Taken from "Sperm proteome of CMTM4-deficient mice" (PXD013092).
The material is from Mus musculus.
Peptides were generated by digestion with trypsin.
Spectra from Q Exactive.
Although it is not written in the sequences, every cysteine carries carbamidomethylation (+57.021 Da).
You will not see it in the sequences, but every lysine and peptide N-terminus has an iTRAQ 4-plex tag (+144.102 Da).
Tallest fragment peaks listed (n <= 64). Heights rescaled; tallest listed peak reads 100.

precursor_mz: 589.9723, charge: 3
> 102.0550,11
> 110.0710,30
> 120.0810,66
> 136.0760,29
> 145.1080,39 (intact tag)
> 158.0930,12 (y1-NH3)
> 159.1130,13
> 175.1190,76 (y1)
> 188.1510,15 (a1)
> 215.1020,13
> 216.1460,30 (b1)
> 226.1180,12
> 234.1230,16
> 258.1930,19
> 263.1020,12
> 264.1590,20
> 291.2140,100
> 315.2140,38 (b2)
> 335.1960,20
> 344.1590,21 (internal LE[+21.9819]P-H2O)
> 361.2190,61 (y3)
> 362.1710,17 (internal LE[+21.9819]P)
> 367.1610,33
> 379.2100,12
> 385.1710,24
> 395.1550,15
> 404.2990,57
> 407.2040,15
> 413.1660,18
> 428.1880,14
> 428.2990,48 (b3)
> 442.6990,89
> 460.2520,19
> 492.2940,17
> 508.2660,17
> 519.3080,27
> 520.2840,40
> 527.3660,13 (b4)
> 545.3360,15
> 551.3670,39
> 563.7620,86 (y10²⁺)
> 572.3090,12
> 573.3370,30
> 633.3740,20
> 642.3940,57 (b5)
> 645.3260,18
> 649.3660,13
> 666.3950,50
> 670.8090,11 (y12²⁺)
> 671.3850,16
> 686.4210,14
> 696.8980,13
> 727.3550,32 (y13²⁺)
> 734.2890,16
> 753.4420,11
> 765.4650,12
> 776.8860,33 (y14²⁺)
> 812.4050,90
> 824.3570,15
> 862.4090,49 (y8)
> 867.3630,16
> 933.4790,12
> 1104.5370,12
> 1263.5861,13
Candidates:
1. AVLVDLEPGTMDSVR + a sodium ion in place of a proton (+21.982 Da) (site open) (90%)